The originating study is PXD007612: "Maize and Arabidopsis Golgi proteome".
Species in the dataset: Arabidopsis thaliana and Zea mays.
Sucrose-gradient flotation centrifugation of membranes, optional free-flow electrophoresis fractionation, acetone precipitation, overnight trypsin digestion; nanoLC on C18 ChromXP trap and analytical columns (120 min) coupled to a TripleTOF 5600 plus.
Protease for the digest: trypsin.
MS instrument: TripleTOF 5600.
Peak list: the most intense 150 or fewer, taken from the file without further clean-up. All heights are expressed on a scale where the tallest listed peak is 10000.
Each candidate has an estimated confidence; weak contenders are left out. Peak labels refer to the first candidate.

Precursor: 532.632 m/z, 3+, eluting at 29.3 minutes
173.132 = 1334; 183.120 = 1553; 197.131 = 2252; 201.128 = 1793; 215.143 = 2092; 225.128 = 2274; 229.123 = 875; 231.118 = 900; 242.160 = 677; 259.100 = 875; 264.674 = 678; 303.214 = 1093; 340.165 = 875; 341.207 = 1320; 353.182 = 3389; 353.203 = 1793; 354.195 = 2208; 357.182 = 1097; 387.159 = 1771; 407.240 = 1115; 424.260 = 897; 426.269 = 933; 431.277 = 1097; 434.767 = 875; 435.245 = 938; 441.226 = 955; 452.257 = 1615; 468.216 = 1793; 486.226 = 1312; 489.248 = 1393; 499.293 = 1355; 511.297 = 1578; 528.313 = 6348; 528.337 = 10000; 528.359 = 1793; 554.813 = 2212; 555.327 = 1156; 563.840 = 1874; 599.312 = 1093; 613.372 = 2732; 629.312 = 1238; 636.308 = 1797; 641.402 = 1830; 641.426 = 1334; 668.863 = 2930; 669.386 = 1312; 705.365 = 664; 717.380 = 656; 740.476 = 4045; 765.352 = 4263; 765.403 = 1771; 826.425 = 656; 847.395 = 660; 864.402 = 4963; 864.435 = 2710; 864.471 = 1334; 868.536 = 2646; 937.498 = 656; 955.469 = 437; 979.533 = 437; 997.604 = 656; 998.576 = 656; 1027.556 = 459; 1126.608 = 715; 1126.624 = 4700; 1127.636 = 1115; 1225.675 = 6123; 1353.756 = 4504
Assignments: 201.128 int(VE-CO), 215.143 a2, 225.128 b2-H2O, 229.123 int(VE), 264.674 y4²⁺, 303.214 y2, 353.182 b3-H2O, 357.182 int(QVE), 426.269 y7-NH3²⁺, 431.277 y3, 434.767 y7²⁺, 452.257 b4-H2O, 486.226 int(QVEE), 499.293 y8²⁺, 511.297 y4-NH3, 528.337 y4, 554.813 y9-H2O²⁺, 599.312 b5, 613.372 y10²⁺, 641.402 y5, 668.863 y11-NH3²⁺, 740.476 y6, 868.536 y7, 937.498 b8-H2O, 955.469 b8, 979.533 y8-H2O, 997.604 y8, 1126.624 y9, 1127.636 y9 isotope, 1225.675 y10, 1353.756 y11
Matches:
  ELQVEEQVIPQKR (confident, 99%)
Mods: none
Molecular formula: C69H118N20O23
Calculated mass: 1594.8679 Da
Share of listed intensity explained: 54%
Backbone bonds with an ion: 10 of 12
Protein match: Protein FATTY ACID EXPORT 1 chloroplastic (LOC100192926, B4FD53)
Position in protein: 80-92
Organism: Zea mays
Observed mass: 1594.874 Da